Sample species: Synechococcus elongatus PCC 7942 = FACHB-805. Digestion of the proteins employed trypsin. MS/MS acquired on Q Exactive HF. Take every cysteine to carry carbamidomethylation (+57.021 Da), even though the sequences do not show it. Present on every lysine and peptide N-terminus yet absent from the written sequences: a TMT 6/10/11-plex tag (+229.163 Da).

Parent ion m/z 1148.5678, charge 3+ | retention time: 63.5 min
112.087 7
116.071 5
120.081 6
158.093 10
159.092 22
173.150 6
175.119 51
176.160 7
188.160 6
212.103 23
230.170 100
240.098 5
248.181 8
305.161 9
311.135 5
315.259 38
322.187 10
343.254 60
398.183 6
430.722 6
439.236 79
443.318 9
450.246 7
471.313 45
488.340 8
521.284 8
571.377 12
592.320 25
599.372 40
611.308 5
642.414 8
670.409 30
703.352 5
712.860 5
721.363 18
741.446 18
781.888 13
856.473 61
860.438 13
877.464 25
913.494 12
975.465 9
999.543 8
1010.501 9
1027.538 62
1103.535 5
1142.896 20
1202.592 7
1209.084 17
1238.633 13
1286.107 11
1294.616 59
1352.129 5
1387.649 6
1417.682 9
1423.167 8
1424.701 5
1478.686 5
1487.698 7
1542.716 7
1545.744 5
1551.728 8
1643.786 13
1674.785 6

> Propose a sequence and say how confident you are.
LQQAADGNPNWSLQEQSQNIDREAAQFR (99%)

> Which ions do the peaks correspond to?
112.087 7 imm. R-NH3
116.071 5 ?
120.081 6 imm. F
158.093 10 y1-NH3
159.092 22 imm. W
173.150 6 ?
175.119 51 y1
176.160 7 ?
188.160 6 ?
212.103 23 NP internal
230.170 100 tag ion
240.098 5 ?
248.181 8 ?
305.161 9 y2-NH3
311.135 5 ?
315.259 38 a1
322.187 10 y2
343.254 60 b1
398.183 6 PNW internal
430.722 6 y7-NH3++
439.236 79 y7++
443.318 9 a2
450.246 7 y3
471.313 45 b2
488.340 8 ?
521.284 8 y4
571.377 12 a3
592.320 25 y5
599.372 40 b3
611.308 5 ?
642.414 8 a4
670.409 30 b4
703.352 5 y6-H2O
712.860 5 ?
721.363 18 y6
741.446 18 b5
781.888 13 y13++
856.473 61 b6
860.438 13 y7-NH3
877.464 25 y7
913.494 12 b7
975.465 9 y8-NH3
999.543 8 a8
1010.501 9 y17++
1027.538 62 b8
1103.535 5 y18++
1142.896 20 precursor-NH3+++
1202.592 7 y10-NH3
1209.084 17 y20++
1238.633 13 b10
1286.107 11 y22-NH3++
1294.616 59 y22++
1352.129 5 y23++
1387.649 6 y24++
1417.682 9 y12-NH3
1423.167 8 y25++
1424.701 5 b11
1478.686 5 y26-NH3++
1487.698 7 ?
1542.716 7 y27-NH3++
1545.744 5 y13-NH3
1551.728 8 ?
1643.786 13 ?
1674.785 6 y14-NH3